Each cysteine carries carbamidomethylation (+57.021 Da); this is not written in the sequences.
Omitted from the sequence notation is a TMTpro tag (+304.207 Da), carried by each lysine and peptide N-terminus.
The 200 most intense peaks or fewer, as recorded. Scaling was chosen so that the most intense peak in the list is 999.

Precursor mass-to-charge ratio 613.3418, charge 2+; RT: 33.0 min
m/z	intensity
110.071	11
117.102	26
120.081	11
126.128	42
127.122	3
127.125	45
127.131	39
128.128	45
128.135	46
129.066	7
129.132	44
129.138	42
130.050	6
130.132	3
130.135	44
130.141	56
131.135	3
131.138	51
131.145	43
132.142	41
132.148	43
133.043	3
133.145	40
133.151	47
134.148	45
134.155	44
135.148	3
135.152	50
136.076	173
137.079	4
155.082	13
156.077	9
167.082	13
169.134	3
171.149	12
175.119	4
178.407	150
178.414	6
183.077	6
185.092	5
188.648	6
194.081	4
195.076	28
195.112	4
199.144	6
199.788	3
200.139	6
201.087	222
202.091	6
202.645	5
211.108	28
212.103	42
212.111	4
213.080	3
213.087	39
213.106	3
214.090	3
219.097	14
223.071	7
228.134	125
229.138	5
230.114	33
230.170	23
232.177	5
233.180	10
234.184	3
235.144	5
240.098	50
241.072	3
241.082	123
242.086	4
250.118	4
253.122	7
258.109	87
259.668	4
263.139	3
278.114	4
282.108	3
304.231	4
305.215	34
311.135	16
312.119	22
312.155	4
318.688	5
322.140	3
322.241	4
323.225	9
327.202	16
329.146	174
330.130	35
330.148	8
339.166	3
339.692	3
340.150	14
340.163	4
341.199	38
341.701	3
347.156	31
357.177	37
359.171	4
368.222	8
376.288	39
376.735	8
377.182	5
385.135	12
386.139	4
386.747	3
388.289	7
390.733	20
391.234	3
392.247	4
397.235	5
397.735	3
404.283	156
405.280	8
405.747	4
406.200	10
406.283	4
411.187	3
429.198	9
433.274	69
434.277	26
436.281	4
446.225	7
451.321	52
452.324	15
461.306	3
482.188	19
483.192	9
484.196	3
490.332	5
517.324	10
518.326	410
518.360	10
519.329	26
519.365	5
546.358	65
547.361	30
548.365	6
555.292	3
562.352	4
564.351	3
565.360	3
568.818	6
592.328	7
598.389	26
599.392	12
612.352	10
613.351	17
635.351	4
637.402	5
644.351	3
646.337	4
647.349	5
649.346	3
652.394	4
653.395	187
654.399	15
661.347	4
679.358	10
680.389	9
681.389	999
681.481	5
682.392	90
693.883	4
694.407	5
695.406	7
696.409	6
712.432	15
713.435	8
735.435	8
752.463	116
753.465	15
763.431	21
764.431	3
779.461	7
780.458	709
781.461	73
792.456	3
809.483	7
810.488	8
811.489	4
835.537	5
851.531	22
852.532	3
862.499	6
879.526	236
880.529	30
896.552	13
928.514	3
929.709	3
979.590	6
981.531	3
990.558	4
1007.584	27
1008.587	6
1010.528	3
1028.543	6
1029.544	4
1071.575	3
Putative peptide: VNYVVQEA, probability 0.99
Elemental formula: C49[13C]7H89N11[15N]2O17
Error: +1.3 ppm
Backbone bonds with an ion: 6 of 7
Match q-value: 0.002
Peptide ends: one end was not made by the enzyme
Annotation:
- tag reporter, 126.13
- tag reporter, 127.12
- tag reporter, 127.13
- tag reporter, 127.13
- tag reporter, 128.13
- tag reporter, 128.14
- tag reporter, 129.13
- tag reporter, 129.14
- tag reporter, 130.13
- tag reporter, 130.14
- tag reporter, 130.14
- tag reporter, 131.14
- tag reporter, 131.14
- tag reporter, 131.15
- tag reporter, 132.14
- tag reporter, 132.15
- tag reporter, 133.15
- tag reporter, 133.15
- tag reporter, 134.15
- tag reporter, 134.16
- tag reporter, 135.15
- tag reporter, 135.15
- imm(Y), 136.08
- imm(Y) 13C, 137.08
- VV-CO internal, 171.15
- VV internal, 199.14
- VQ-CO internal, 200.14
- y2-H2O, 201.09
- y2-H2O 13C, 202.09
- y2, 219.10
- VQ internal, 228.13
- VQ internal 13C, 229.14
- QE-CO internal, 230.11
- YV-CO internal, 235.14
- QE-H2O internal, 240.10
- NY-CO internal, 250.12
- QE internal, 258.11
- YV internal, 263.14
- NY internal, 278.11
- tag ion, 305.22
- VVQ internal, 327.20
- y3-H2O, 329.15
- y3-NH3, 330.13
- y3-H2O 13C, 330.15
- VQE-H2O internal, 339.17
- y3, 347.16
- VQE internal, 357.18
- a1, 376.29
- NYV internal, 377.18
- b1, 404.28
- y4-NH3, 429.20
- y4, 446.23
- a2, 490.33
- b2, 518.33
- b2 13C, 519.33
- a3, 653.40
- a3 13C, 654.40
- b3, 681.39
- b3 13C, 682.39
- a4, 752.46
- a4 13C, 753.47
- b4-NH3, 763.43
- b4-NH3 13C, 764.43
- b4, 780.46
- b4 13C, 781.46
- a5, 851.53
- a5 13C, 852.53
- b5-NH3, 862.50
- b5, 879.53
- b5 13C, 880.53
- a6, 979.59
- b6-NH3, 990.56
- b6, 1007.58
- b6 13C, 1008.59

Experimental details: Derived from Homo sapiens. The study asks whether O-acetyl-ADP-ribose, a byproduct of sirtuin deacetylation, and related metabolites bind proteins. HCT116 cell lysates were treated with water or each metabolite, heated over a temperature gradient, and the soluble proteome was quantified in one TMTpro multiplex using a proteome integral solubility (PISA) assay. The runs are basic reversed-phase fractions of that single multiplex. Sample details: strain: HCT116; material: cell lysate; extract: soluble fraction after 48-58 °C heat gradient; multiplexed treatments: water control, O-acetyl-ADP-ribose, ADP-ribose, nicotinamide, NAD, AMP (1 mM each). Digestion was done with trypsin. Fragment spectra were generated by HCD and measured on Orbitrap Fusion Lumos.